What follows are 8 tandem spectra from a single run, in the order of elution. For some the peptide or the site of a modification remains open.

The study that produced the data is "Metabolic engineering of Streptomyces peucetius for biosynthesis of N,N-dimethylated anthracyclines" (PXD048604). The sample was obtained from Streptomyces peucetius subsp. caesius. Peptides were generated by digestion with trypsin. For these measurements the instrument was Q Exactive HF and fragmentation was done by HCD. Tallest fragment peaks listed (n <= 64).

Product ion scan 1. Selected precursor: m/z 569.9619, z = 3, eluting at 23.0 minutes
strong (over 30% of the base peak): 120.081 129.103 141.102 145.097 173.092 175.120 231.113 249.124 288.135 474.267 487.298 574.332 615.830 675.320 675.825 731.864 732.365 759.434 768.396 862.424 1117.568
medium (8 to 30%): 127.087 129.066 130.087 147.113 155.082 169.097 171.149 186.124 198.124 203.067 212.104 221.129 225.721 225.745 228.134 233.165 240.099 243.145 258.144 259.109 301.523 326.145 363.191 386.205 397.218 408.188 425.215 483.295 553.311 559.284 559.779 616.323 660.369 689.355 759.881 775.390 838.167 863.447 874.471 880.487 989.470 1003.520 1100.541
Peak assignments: y1 147.113 | y4 487.298 | y5 574.332 | y7 874.471 | y8 1003.520 | y9 1117.568 | y9++ 559.284 | y10++ 615.830 | y11++ 689.355 | y13++ 768.396 | b2 173.092 | y1-H2O 129.103 | y1-NH3 130.087 | y9-NH3 1100.541 | y13-NH3++ 759.881 | b2-H2O 155.082 | b3-H2O 212.104 | a2 145.097 | imm. F 120.081
Peptide matches: {"ATGTFLNEDK[Carbamidomethyl]SPSRK": "60%", "ATGTFLNED[Carbamidomethyl]KSPSRK": "10%"}
The fragments leave the site open.

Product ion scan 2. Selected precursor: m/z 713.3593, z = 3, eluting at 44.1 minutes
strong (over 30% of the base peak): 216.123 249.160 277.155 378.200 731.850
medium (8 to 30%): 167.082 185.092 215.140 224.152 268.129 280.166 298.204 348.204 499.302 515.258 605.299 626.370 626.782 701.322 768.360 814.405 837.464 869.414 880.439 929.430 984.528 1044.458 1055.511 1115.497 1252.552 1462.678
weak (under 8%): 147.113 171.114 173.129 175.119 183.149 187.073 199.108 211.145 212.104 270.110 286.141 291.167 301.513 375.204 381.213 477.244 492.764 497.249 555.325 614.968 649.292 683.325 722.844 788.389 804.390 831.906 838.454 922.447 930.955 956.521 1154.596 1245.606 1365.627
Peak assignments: y1 147.113 | y3 291.167 | y5 515.258 | y7 701.322 | y8 814.405 | y9 929.430 | y10 1044.458 | y11 1115.497 | y12 1252.552 | y12++ 626.782 | y13 1365.627 | y13++ 683.325 | y14 1462.678 | y14++ 731.850 | y15++ 788.389 | y16++ 831.906 | y18++ 930.955 | b2 277.155 | b3 378.200 | b16++ 880.439 | y5-H2O 497.249 | y14-H2O++ 722.844 | y18-NH3++ 922.447 | a2 249.160 | PS-H2O internal 167.082 | LG internal 171.114 | LP-CO internal 183.149 | PS internal 185.092 | AD internal 187.073 | TP internal 199.108 | LP internal 211.145 | LT internal 215.140 | TPS-H2O internal 268.129 | TPS internal 286.141 | PLH internal 348.204 | PLHADD internal 649.292
Peptide matches: {"YLTPSLPLHADDLGEHSGSK with an M+1 precursor": "99%"}

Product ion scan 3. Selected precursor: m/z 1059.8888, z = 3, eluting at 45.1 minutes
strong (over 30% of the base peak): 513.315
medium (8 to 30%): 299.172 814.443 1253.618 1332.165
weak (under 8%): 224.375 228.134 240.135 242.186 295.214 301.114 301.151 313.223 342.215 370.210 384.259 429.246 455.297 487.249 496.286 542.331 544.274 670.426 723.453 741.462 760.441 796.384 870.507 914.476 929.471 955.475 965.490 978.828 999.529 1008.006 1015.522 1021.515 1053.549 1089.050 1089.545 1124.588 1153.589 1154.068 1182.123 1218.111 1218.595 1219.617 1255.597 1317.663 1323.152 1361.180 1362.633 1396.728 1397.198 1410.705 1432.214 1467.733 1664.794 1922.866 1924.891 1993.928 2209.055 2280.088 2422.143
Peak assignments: y5 513.315 | y8 814.443 | y9 929.471 | y18++ 914.476 | y20++ 1015.522 | y21++ 1089.050 | y24++ 1253.618 | y25++ 1317.663 | y26++ 1361.180 | y28++ 1432.214 | y29++ 1467.733 | y29+++ 978.828 | b2 242.186 | b3 313.223 | b4 384.259 | b5 455.297 | b6 542.331 | b7 670.426 | b8 741.462 | b9 870.507 | b26++ 1332.165 | y5-NH3 496.286 | b3-H2O 295.214 | b8-H2O 723.453 | b26-H2O++ 1323.152 | precursor-NH3+++ 1053.549 | PAA internal 240.135 | AAAS internal 301.151 | KAAA internal 342.215 | y21++ 13C 1089.545
Peptide matches: {"LKAAASKAEEFTTGGFRPVIGDDSVDPAAVR with an M+2 precursor": "99%"}

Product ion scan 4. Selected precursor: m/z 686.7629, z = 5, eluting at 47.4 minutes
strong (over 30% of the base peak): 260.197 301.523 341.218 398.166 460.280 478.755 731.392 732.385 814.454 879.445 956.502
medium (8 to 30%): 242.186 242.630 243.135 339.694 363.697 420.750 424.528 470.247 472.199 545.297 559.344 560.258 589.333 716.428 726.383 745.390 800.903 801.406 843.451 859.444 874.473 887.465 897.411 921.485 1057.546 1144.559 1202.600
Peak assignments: y2 260.197 | y4 460.280 | y5 559.344 | y7 731.392 | y8 859.444 | y9 956.502 | y9++ 478.755 | y10 1057.546 | b3 341.218 | y2-H2O 242.186 | y9-NH3++ 470.247 | LE internal 243.135 | PQGD internal 398.166
Peptide matches: {"NLLETTDLKPSEVVHLNAHATSTPQGDVAEIK with an M+2 precursor": "85%"}

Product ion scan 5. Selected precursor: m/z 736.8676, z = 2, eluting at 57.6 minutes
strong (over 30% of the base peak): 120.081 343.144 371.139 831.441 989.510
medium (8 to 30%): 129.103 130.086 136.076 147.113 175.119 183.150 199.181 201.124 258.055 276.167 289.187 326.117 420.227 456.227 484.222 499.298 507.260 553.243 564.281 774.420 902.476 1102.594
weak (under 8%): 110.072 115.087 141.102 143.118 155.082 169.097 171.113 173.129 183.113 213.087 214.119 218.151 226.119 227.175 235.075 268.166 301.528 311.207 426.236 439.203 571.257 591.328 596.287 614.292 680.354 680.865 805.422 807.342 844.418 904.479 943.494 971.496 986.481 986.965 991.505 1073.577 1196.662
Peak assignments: y1 147.113 | y2 218.151 | y3 289.187 | y4 420.227 | y5 507.260 | y6 564.281 | y8 774.420 | y9 831.441 | y10 902.476 | y11 989.510 | y12 1102.594 | b2 258.055 | b3 371.139 | b4 484.222 | b5 571.257 | y1-H2O 129.103 | y1-NH3 130.086 | y2-NH3 201.124 | y11-H2O 971.496 | b5-H2O 553.243 | a3 343.144 | a4 456.227 | IG-CO internal 143.118 | GP internal 155.082 | IG internal 171.113 | LI-CO internal 199.181 | AGP internal 226.119 | LI internal 227.175 | GPI internal 268.166
Peptide matches: {"C[Carbamidomethyl]N[Ammonia-loss]LISAGPIGSMAAK": "75%"}

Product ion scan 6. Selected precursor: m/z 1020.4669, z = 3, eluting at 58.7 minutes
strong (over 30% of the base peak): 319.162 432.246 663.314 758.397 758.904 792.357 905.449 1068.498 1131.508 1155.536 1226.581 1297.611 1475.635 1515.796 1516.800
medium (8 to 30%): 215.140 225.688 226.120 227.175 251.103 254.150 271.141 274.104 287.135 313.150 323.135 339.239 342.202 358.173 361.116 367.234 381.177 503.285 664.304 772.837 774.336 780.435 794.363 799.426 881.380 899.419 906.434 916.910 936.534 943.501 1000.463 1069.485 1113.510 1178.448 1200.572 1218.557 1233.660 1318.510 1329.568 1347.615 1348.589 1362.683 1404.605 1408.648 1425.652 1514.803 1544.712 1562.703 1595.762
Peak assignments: y3 319.162 | y4 432.246 | y5 503.285 | y6 663.314 | y7 792.357 | y8 905.449 | y9 1068.498 | y10 1155.536 | y11 1226.581 | y12 1297.611 | y13 1425.652 | b2 227.175 | b3 342.202 | b7 899.419 | b8 1000.463 | b9 1131.508 | b10 1218.557 | b11 1347.615 | b12 1404.605 | b13 1475.635 | b14 1562.703 | b16++ 881.380 | b17++ 916.910 | y7-H2O 774.336 | y13-NH3 1408.648 | b9-H2O 1113.510 | b11-H2O 1329.568 | b14-H2O++ 772.837 | SY internal 251.103 | AQA internal 271.141 | SEG internal 274.104 | SAQ internal 287.135 | ASAQ internal 358.173 | EC[Carbamidomethyl]A internal 361.116
Peptide matches: {"LLDYQEHTMSEGASAQAASYIEC[Carbamidomethyl]AIDGK with an M+1 precursor": "99%"}

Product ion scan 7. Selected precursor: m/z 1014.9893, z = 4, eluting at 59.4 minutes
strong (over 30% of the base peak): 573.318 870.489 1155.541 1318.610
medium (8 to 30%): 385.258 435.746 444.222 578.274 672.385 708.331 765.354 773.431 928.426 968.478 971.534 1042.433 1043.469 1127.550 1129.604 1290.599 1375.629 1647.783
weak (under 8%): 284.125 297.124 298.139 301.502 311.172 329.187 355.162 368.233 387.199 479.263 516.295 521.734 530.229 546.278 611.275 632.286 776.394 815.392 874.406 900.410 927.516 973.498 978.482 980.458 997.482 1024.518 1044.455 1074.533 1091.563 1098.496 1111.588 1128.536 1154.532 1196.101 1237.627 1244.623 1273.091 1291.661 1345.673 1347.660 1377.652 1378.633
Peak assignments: y3 385.258 | y4 516.295 | y5 573.318 | y6 672.385 | y7 773.431 | y8 870.489 | y8++ 435.746 | y9 971.534 | y11 1129.604 | y12 1244.623 | y13 1345.673 | y17 1647.783 | b3 387.199 | b4 444.222 | b6 708.331 | b7 765.354 | b8 928.426 | b9++ 521.734 | b10 1155.541 | b10++ 578.274 | b11 1318.610 | b12 1375.629 | y3-NH3 368.233 | y11-H2O 1111.588 | y17-H2O++ 815.392 | y20-NH3++ 980.458 | a10 1127.550
Peptide matches: {"RTEGTYGYNLYGPTEYTIN[Deamidated]TLGGSTTDSATPTVGMPIR with an M+1 precursor": "75%", "RTEGTYGYNLYGPTEYTINTLGGSTTDSATPTVGMPIR with an M+2 precursor": "15%"}
A deamidated peptide is hard to tell from a heavier isotope of the unmodified one.

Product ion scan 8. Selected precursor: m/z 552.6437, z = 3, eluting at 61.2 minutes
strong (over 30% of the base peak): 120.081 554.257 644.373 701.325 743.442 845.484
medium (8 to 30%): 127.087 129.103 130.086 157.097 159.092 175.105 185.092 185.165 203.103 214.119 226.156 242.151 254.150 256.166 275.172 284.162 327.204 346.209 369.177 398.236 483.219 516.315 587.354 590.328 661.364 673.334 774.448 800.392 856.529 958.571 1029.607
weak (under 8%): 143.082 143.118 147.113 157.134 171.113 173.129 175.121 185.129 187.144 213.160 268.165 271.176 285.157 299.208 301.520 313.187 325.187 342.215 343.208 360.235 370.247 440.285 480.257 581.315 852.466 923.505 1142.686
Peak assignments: y1 147.113 | y3 275.172 | y4 346.209 | y6 516.315 | y7 587.354 | y8 644.373 | y9 743.442 | y10 856.529 | b2 254.150 | b3 369.177 | b4 483.219 | b5 554.257 | b6 701.325 | b7 800.392 | y1-H2O 129.103 | y1-NH3 130.086 | a1 127.087 | a2 226.156 | a6 673.334 | GL-CO internal 143.118 | VG internal 157.097 | LA-CO internal 157.134 | GL internal 171.113 | LA internal 185.129 | VI-CO internal 185.165 | VI internal 213.160 | AGL internal 242.151 | VGAG internal 285.157 | AGLA internal 313.187 | imm. F 120.081
Peptide matches: {"[Carbamidomethyl]-PVDNAFVIVGAGLAGAK": "75%"}